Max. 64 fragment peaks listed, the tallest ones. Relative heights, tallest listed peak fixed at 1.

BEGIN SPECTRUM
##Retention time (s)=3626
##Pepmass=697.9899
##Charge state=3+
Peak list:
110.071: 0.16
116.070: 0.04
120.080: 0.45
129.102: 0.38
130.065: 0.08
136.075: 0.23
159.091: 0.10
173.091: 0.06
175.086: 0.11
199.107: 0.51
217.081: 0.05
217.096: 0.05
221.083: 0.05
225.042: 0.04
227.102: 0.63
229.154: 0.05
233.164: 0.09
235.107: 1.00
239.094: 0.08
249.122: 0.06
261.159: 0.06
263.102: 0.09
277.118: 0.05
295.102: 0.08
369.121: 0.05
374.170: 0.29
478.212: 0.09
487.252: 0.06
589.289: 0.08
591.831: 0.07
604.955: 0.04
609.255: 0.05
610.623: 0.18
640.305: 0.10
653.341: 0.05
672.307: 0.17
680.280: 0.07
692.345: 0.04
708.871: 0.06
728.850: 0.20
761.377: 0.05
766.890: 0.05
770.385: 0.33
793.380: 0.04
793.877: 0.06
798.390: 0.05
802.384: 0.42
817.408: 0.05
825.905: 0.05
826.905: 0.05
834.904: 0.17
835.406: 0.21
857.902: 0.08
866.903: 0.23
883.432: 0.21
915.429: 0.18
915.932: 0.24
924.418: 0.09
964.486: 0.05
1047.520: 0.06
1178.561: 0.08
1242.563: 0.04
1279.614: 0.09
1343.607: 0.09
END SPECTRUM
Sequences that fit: {"DFPEFLTMM[+15.9949]ARKMKDTD": 0.55, "DFPEFLTM[+15.9949]MARKMKDTD": 0.45}
The doubt is over which residue is modified.
Source protein: Calmodulin-1 (CALM1, P0DP23); Species: Homo sapiens
Fragment assignments under the best match: 120.08 = imm F | 217.08 = y2-H2O+ | 235.11 = a2+ | 263.10 = b2+ | 374.17 = int. FPE | 478.21 = y4+ | 487.25 = int. PEFL | 609.26 = y5+ | 610.62 = y15+++ | 640.31 = y11-CH4SO++ | 672.31 = y11++ | 728.85 = y12++ | 770.39 = y13-CH4SO++ | 793.38 = y13-H2O++ | 793.88 = y13-NH3++ | 802.38 = y13++ | 834.90 = y14-CH4SO++ | 835.41 = y14-CH4SO++ isotope | 857.90 = y14-H2O++ | 866.90 = y14++ | 883.43 = y15-CH4SO++ | 915.43 = y15++ | 915.93 = y15++ isotope | 964.49 = y8+ | 1047.52 = y9-CH4SO+ | 1178.56 = y10-CH4SO+ | 1242.56 = y10+ | 1279.61 = y11-CH4SO+ | 1343.61 = y11+

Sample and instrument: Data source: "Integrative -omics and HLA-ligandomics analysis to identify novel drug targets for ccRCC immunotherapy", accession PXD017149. The sample is from Homo sapiens. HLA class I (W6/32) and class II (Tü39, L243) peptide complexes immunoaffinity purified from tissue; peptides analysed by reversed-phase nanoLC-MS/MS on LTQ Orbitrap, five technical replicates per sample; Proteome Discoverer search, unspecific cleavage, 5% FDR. Experimental condition: material: tumor tissue; clinical group: clear cell renal cell carcinoma; extract: HLA class II peptides (Tü39 and L243 immunoprecipitation). Proteolytic digestion was not part of the sample preparation. Fragmentation by HCD; spectra measured on LTQ Orbitrap.